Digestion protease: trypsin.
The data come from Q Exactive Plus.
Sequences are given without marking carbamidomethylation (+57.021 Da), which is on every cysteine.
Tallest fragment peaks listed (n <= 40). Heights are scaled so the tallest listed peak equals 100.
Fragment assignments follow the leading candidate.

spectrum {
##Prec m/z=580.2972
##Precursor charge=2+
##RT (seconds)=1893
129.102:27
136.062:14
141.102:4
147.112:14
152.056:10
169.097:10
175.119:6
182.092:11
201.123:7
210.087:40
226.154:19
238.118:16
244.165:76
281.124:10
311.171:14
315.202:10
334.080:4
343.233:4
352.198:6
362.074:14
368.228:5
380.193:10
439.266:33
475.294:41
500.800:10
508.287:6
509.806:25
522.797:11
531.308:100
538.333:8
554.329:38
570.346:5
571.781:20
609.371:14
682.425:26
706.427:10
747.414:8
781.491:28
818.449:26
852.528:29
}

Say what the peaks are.
531.308 [precursor-H3PO4^2+], 244.165 [y2], 554.329 [y6], 129.102 [y1-H2O], 682.425 [y7], 818.449 [b10-H3PO4], 571.781 [precursor-NH3^2+], 226.154 [y2-H2O], 311.171 [b4], 147.112 [y1], 169.097 [b2], 380.193 [b5-H3PO4], 315.202 [y3], 747.414 [b9-H3PO4], 508.287 [b6-H3PO4], 368.228 [y4-H2O], 141.102 [a2]

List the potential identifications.
APAAS[Phospho]KAPAAPK (confidence 95%)

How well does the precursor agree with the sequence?
theoretical_mz=580.2972; error=0.0 ppm.

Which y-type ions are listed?
y1, y2, y3, y6 and y7.